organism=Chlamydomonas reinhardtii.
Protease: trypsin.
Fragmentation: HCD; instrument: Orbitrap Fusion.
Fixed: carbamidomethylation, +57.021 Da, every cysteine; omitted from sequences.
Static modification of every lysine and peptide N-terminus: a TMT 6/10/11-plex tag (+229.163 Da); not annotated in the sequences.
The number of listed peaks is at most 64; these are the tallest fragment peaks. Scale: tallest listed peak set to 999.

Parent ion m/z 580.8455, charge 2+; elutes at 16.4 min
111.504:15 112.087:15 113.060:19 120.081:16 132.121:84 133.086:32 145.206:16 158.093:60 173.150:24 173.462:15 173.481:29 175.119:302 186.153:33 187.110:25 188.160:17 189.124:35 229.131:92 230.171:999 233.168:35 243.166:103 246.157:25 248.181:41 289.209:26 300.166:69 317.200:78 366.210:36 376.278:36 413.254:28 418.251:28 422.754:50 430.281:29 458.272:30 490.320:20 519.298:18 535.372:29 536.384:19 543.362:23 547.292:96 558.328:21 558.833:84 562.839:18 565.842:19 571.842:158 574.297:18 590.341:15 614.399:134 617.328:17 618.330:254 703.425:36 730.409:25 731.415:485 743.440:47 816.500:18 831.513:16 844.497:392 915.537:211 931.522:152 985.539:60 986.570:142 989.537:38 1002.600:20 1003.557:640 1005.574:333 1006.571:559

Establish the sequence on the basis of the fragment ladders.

The uncharged mass of the precursor at m/z 580.8455 (2+) is 1159.676 Da.

y ladder (C-terminus first), start = water + proton (19.018):
y1 175.119: +156.101 = R
y2 246.157: +71.038 = A
y4 430.281: +184.124 = possibly A + L/I (order not shown)
y5 543.362: +113.081 = L/I
y6 614.399: +71.037 = A
y7 743.440: +129.041 = E
Subtract the last y ion from the whole peptide (MH+): 417.24 = possibly G + M, or S + T, after taking off the terminal +229.16 (order not shown)

Starting from a proton (1.007), the b series reads from the N-terminus:
b1 317.200: +316.193 = S with the terminal +229.16
b2 418.251: +101.051 = T
b3 547.292: +129.041 = E
b4 618.330: +71.038 = A
b5 731.415: +113.085 = L/I
b6 844.497: +113.082 = L/I
b7 915.537: +71.040 = A
b8 986.570: +71.033 = A
Step from the final b ion to the whole peptide (MH+ - H2O): 156.10 = R

Calculated mass 1159.676 Da; matched peptide STEALLAAR. Telling L from I takes more than these masses.

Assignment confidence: 0.99
Fragment ions: immonium R-NH3 at 112.087; y1-NH3 at 158.093; y1 at 175.119; y2-NH3 at 229.131; tag ion at 230.171; y2 at 246.157; a1 at 289.209; y3-NH3 at 300.166; b1 at 317.200; y4-NH3 at 413.254; b2 at 418.251; y4 at 430.281; a3 at 519.298; y5 at 543.362; b3 at 547.292; precursor-H2O++ at 571.842; y6 at 614.399; b4 at 618.330; a5 at 703.425; b5 at 731.415; y7 at 743.440; a6 at 816.500; b6 at 844.497; b7 at 915.537; b8 at 986.570